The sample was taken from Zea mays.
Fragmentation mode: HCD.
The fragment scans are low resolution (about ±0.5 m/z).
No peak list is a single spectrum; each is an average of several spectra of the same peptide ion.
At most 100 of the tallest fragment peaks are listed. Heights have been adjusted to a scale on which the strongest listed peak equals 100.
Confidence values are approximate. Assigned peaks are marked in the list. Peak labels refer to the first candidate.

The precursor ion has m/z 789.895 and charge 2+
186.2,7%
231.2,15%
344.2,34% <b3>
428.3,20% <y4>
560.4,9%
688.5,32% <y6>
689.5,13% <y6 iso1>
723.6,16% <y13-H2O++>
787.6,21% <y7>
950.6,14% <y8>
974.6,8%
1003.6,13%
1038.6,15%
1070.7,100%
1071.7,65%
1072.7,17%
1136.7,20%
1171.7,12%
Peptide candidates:
1) DVETPSYVLM(ox)GVPR [fairly high, 90%]
Order not fixed by the main ion series: D1-E3, T4-S6, L9-M10, G11-R14